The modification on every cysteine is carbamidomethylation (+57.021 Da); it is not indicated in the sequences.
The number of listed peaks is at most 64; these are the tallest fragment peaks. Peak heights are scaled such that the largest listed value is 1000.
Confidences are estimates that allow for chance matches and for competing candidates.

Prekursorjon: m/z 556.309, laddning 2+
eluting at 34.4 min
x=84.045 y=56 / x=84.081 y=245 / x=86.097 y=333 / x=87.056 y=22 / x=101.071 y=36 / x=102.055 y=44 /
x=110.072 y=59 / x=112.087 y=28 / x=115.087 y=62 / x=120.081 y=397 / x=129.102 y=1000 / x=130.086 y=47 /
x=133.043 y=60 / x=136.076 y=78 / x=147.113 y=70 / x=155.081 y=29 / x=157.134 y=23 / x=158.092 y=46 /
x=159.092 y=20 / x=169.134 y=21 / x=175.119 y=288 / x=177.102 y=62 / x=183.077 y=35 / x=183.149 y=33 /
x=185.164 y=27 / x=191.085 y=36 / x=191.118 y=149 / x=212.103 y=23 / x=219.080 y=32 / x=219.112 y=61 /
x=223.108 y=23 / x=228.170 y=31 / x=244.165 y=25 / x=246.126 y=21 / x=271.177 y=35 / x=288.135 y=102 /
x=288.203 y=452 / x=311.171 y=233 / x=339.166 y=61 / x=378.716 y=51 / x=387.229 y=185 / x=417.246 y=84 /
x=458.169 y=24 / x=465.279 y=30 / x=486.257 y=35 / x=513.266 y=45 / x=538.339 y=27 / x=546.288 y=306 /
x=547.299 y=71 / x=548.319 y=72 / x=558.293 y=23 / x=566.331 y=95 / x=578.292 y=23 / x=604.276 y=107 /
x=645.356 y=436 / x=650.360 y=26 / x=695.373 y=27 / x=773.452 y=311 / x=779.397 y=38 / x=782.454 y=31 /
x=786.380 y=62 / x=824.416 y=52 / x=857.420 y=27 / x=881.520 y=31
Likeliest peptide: (-17.03)-QAGVKVEEIR
Confidence: 99%
Formula: C48H82N14O16 | Calculated monoisotopic mass: 1110.6033 Da | Cleavages seen: 7 of 9 | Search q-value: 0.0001 | Taxon: Moorella thermoacetica | Order not fixed by the main ion series: Q1-A2, G3-V4
Marked peaks:
y2	288.20
y5	645.36
imm(L/I)	86.10
y6	773.45
y4	546.29
y1	175.12
imm(K-NH3)	84.08
a4	311.17
y6 2+	387.23
b6	566.33
y3	417.25
b6-H2O	548.32
precursor-H2O 2+	547.30
b4	339.17
a1	84.05
b8	824.42
y6-NH3 2+	378.72
y1-NH3	158.09
imm(E)	102.06
imm(Q)	101.07
y2-NH3	271.18
KVEE internal	486.26
b2	183.08
VK internal	228.17
y8 2+	465.28
a2	155.08
imm(R-NH3)	112.09
a6	538.34
b7	695.37
a3	212.10

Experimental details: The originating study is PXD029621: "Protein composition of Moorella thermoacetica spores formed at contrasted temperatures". Sample from Moorella thermoacetica ATCC 39073. Sample conditions: strain: ATCC 39073; material: spores; treatment: sporulation at 55 °C; medium: meat liver agar; extract: total spore protein extract. Proteolytic enzyme: trypsin. Tandem mass spectra were obtained on Exactive Plus by means of HCD fragmentation.